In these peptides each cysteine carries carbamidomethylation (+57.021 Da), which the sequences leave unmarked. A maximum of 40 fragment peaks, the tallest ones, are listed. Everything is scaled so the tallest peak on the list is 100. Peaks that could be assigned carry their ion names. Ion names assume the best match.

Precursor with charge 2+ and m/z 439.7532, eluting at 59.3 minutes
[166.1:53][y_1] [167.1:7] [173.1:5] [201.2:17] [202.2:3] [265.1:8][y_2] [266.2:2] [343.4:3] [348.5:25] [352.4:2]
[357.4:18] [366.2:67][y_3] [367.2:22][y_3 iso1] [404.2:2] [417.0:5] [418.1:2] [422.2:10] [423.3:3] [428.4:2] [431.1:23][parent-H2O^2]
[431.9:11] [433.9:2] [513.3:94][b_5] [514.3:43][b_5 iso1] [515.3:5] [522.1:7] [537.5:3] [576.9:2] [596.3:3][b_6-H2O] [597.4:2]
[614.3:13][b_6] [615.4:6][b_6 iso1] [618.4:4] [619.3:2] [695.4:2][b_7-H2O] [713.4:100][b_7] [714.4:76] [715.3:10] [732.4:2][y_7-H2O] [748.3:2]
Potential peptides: {"KDLGVTVF": 0.99}
Modifications: none; Chemical formula: C41H67N9O12; Theoretical neutral mass: 877.4909 Da; Error: +1.1 ppm; Share of listed intensity explained: 65%; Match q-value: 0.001; Protein: von Willebrand factor A domain-containing protein 1 (VWA1, Q6PCB0); Neutral mass: 877.492 Da

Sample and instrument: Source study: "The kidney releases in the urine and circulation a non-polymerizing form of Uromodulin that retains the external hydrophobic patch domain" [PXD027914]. Organism: Homo sapiens. Experimental condition: method: Orbitrap Fusion Lumos, chymotrypsin digest, CID. The proteins had been digested by chymotrypsin. Ions fragmented via CID. Expect fragment mass errors of up to 0.5 m/z.